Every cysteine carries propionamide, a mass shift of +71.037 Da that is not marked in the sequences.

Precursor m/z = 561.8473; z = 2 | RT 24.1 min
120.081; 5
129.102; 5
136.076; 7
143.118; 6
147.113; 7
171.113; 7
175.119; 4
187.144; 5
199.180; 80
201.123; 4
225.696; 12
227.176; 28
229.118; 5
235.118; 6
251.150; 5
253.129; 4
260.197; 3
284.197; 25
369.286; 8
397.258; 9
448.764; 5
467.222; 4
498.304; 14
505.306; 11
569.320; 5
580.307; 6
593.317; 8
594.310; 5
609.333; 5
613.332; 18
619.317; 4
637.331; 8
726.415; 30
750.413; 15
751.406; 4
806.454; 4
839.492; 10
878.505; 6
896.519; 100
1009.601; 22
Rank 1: ILGLLDTHLK - very strong
Modifications: none
Formula: C52H91N13O14
Monoisotopic mass: 1121.6808 Da
Matched intensity: 78%
Backbone bonds with an ion: 9 of 9
Protein's organism: Mus musculus
Stretches of unproven order: none
Peak identities:
- y1-H2O, 129.102
- int LG-CO, 143.118
- y1, 147.113
- int LG, 171.113
- a2, 199.180
- int LD-CO, 201.123
- b2, 227.176
- int LD, 229.118
- int HL, 251.150
- y2, 260.197
- b3, 284.197
- y3, 397.258
- y8++, 448.764
- int LDTH, 467.222
- y4, 498.304
- y9++, 505.306
- y5, 613.332
- y6, 726.415
- y7, 839.492
- y8-H2O, 878.505
- y8, 896.519
- y9, 1009.601

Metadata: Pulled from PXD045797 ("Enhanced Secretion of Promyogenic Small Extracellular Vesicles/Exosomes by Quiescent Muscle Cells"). The sample is from Mus musculus. Sample conditions: strain: C2C12A2 myoblast subclone; material: small extracellular vesicles (exosomes) from culture supernatant; extract: ultracentrifugation exosome pellet, SDS-PAGE in-gel trypsin digest. The peptides result from digestion with trypsin. Fragmentation was carried out by HCD, with Orbitrap Exploris 240 as the instrument.